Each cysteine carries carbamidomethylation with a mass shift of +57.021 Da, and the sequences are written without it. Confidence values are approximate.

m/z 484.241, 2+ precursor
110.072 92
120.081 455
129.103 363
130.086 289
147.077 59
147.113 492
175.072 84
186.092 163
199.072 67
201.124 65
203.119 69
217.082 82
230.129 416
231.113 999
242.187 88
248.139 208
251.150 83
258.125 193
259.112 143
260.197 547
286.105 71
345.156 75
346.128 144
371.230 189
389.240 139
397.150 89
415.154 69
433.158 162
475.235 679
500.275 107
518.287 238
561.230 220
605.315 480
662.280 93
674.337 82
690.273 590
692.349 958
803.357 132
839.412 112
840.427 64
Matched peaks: 147.113 y1, 260.197 y2, 389.240 y3, 518.287 y4, 605.315 y5, 692.349 y6, 839.412 y7, 129.103 y1-H2O, 130.086 y1-NH3, 242.187 y2-H2O, 371.230 y3-H2O, 500.275 y4-H2O, 674.337 y6-H2O, 258.125 b2-H2O, 345.156 b3-H2O, 561.230 b5-H2O, 690.273 b6-H2O, 803.357 b7-H2O, 248.139 a2, 475.235 p-H2O^2, 147.077 int SS-CO, 175.072 int SS, 199.072 int SE-H2O, 217.082 int SE, 346.128 int SEE, 433.158 int SSEE, 120.081 imm. F
Top candidate: QFSSEELK (99%)
PTMs: none; Formula: C42H66N10O16; Share of listed intensity explained: 75%; Backbone bonds with an ion: 7 of 7; Protein match: Complement component C6 (C6, P13671); Observed mass: 966.467 Da; Stretches of unproven order: none

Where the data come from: Species: Homo sapiens. Fragmentation mode: HCD.